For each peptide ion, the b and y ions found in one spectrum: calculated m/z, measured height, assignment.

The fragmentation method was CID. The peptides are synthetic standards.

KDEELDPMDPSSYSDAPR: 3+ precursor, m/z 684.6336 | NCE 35
244.13 10 b2
272.17 70 y2
308.15 10 b5++
343.21 80 y3
354.67 30 y6++
373.17 20 b3
398.19 30 y7++
414.19 50 b7++
441.70 50 y8++
458.24 140 y4
479.71 40 b8++
490.23 999 y9++
502.21 50 b4
537.23 200 b9++
545.27 280 y5
547.74 230 y10++
585.75 90 b10++
613.26 50 y11++
615.30 180 b5
629.27 130 b11++
661.79 679 y12++
672.78 509 b12++
708.33 200 y6
719.30 180 y13++
730.33 480 b6
754.32 250 b13++
775.84 40 y14++
795.36 140 y7
797.83 230 b14++
827.38 60 b7
840.36 20 y15++
855.35 110 b15++
882.40 140 y8
890.86 270 b16++
904.89 70 y16++
939.39 50 b17++
958.42 190 b8
962.40 40 y17++
979.45 270 y9
1073.45 519 b9
1094.47 60 y10
1257.53 30 b11

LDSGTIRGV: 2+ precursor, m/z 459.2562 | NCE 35
175.11 50 y2
229.12 509 b2
316.15 110 b3
331.21 160 y3
345.20 80 y7++
372.21 20 b7++
373.17 30 b4
400.72 50 b8++
402.71 50 y8++
444.29 300 y4
474.22 50 b5
545.34 170 y5
587.30 40 b6
602.36 210 y6
689.39 999 y7
743.40 90 b7
800.43 20 b8
804.42 100 y8

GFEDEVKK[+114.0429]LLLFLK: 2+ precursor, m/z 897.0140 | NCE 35
260.20 110 y2
334.14 70 b3
403.19 40 b7++
407.27 809 y3
449.17 130 b4
494.83 30 y7++
520.35 729 y4
524.26 50 b8++
558.88 160 y8++
578.21 220 b5
580.80 70 b9++
608.41 130 y9++
633.43 539 y5
637.34 100 b10++
672.93 310 y10++
677.28 320 b6
693.89 260 b11++
730.45 999 y11++
746.52 569 y6
767.42 689 b12++
794.97 210 y12++
805.37 80 b7
823.96 270 b13++
868.50 370 y13++
988.66 859 y7
1047.51 240 b8
1116.75 859 y8
1160.59 500 b9
1215.82 490 y9
1273.68 769 b10
1344.86 90 y10
1386.76 859 b11
1459.89 80 y11
1533.83 549 b12
1588.93 20 y12
1646.92 140 b13

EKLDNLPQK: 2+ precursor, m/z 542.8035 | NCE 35
243.16 100 y4++
258.14 120 b2
275.17 50 y2
300.18 20 y5++
357.20 40 b6++
357.69 40 y6++
371.23 210 b3
372.22 999 y3
405.72 30 b7++
414.23 30 y7++
469.75 130 b8++
478.28 559 y8++
485.31 350 y4
486.26 529 b4
599.35 420 y5
600.30 230 b5
713.38 120 b6
714.38 549 y6
810.44 20 b7
827.46 819 y7
938.49 80 b8

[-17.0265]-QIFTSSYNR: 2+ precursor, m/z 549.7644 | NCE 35
175.12 100 y1
225.12 30 b2
270.13 10 y4++
289.16 280 y2
313.65 20 y5++
364.17 40 y6++
372.19 310 b3
437.71 699 y7++
452.23 450 y3
473.24 859 b4
494.25 60 y8++
539.26 689 y4
560.27 100 b5
626.29 999 y5
647.30 90 b6
727.34 659 y6
810.37 50 b7
874.41 20 y7
924.41 80 b8

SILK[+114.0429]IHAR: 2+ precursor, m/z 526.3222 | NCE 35
175.12 100 y1
201.12 110 b2
246.16 220 y2
248.65 30 y4++
314.21 60 b3
369.72 200 y5++
383.21 450 y3
426.26 999 y6++
439.27 50 b7++
482.81 110 y7++
496.30 539 y4
556.35 130 b4
669.43 160 b5
738.44 290 y5
806.49 240 b6
851.52 270 y6
877.53 150 b7